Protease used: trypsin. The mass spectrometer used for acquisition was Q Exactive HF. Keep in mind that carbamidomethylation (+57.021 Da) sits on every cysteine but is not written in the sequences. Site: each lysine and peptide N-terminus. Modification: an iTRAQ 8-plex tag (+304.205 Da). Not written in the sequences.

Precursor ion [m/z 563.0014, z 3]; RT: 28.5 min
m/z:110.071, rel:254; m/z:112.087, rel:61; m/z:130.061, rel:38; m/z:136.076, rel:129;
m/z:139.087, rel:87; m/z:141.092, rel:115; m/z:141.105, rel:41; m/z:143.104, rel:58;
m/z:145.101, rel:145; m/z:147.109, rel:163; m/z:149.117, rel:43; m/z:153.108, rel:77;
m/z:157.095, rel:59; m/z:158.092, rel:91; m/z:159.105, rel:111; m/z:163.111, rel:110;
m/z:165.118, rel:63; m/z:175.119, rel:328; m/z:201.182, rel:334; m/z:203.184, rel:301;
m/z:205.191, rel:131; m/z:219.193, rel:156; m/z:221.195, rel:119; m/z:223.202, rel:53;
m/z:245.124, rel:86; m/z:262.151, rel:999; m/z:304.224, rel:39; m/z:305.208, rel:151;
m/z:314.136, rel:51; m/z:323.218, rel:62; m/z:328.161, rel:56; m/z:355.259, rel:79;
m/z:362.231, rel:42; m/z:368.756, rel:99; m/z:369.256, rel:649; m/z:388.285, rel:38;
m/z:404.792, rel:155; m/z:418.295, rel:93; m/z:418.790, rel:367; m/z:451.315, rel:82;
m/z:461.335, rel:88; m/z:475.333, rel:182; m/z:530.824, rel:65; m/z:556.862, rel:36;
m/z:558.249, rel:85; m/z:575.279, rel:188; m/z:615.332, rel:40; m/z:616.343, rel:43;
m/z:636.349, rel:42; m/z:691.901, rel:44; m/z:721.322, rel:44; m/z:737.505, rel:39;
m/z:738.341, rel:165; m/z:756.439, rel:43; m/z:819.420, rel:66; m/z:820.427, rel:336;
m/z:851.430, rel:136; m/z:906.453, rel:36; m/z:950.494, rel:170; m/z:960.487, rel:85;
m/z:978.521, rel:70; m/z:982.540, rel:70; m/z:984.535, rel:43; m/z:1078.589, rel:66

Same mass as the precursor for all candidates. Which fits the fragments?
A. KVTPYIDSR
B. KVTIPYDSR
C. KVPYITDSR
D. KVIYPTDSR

KVIYPTDSR, labeled D.

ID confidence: 99%
Peak identities: imm(R-17) 112.087; imm(Y) 136.076; y1-17 158.092; y1 175.119; y2-17 245.124; y2 262.151; int PTD 314.136; b1^2 369.256; b2^2 418.790; b3^2 475.333; b4^2 556.862; y5-17 558.249; y5 575.279; y6-17 721.322; b1 737.505; y6 738.341; y7 851.430; y8 950.494